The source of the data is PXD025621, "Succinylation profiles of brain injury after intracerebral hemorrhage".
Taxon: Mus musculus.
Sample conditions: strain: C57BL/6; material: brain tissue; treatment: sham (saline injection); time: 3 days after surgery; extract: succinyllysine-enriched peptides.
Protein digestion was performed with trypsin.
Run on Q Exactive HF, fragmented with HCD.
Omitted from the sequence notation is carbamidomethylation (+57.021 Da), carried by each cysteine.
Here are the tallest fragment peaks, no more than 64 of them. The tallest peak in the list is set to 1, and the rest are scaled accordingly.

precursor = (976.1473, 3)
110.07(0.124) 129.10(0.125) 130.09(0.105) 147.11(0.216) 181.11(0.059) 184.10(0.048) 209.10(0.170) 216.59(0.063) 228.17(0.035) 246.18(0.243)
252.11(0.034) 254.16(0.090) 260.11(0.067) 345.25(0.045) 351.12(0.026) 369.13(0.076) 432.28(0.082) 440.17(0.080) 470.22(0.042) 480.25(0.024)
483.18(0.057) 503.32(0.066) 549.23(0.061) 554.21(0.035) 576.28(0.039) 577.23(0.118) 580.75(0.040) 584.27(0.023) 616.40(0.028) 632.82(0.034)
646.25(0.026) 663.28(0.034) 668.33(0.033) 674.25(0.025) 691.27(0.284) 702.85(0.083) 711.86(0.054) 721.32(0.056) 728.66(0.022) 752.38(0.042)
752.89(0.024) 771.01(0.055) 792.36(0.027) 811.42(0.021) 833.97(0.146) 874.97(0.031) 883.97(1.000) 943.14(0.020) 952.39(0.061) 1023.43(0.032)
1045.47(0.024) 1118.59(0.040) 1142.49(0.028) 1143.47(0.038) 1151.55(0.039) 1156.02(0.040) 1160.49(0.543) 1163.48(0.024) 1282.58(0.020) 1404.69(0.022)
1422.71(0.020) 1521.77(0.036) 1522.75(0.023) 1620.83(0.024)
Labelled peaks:
m/z 110.07: immonium H
m/z 129.10: y1-H2O
m/z 130.09: y1-NH3
m/z 147.11: y1
m/z 181.11: a2
m/z 209.10: b2
m/z 228.17: y2-H2O
m/z 246.18: y2
m/z 252.11: HN internal
m/z 254.16: PR internal
m/z 345.25: y3
m/z 351.12: b3-H2O
m/z 369.13: b3
m/z 432.28: y4
m/z 440.17: b4
m/z 470.22: PTGVD internal
m/z 480.25: PRPE internal
m/z 483.18: CAHN internal
m/z 503.32: y5
m/z 549.23: a5
m/z 577.23: b5
m/z 580.75: b11^2
m/z 616.40: y6
m/z 663.28: a6
m/z 674.25: b6-NH3
m/z 691.27: b6
m/z 874.97: y14-H2O^2
m/z 883.97: y14^2
m/z 1045.47: b10
m/z 1118.59: y19^2
m/z 1143.47: b11-NH3
m/z 1156.02: b19^2
m/z 1160.49: b11
m/z 1282.58: b22-H2O^2
Candidates, best first:
  HACAHNPTGVDPRPEQWK(+100.02)EIASVVK (90%)
Modifications: succinylation on K18; Elemental formula: C127H196N38O40S; Calculated mass: 2925.4192 Da; Precursor error: +0.3 ppm; Intensity explained: 77%; Protein: Aspartate aminotransferase, mitochondrial (Got2, P05202); Stretches of unproven order: H1-A2, P7-V10, P12-E19